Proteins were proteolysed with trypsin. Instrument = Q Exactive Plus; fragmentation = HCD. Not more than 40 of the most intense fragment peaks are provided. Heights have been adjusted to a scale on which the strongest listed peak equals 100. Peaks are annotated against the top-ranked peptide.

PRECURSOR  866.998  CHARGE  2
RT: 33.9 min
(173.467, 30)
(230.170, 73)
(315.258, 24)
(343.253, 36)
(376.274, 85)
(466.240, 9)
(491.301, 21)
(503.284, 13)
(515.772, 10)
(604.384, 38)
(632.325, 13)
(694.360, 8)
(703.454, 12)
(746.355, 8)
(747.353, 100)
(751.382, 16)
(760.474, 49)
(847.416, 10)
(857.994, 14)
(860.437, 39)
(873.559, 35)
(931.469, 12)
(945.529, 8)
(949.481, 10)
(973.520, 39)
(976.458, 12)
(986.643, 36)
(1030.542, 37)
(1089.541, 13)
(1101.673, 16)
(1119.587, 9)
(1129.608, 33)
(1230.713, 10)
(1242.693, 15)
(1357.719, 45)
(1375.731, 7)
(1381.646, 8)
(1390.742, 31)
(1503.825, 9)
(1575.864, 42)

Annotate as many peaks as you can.
230.17 is intact tag, 315.26 is a1, 343.25 is b1, 376.27 is y1, 491.30 is y2, 503.28 is b2, 604.38 is y3, 632.33 is b3, 703.45 is y4, 747.35 is b4, 760.47 is y5, 857.99 is p-H2O^2, 860.44 is b5, 873.56 is y6, 945.53 is a6, 973.52 is b6, 986.64 is y7, 1030.54 is b7, 1101.67 is y8, 1129.61 is b8, 1230.71 is y9, 1242.69 is b9, 1357.72 is b10, 1390.74 is y10

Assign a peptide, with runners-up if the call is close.
[TMT6plex]-IC[Carbamidomethyl]EDILGVLDK[TMT6plex]
Conf.: high, 99%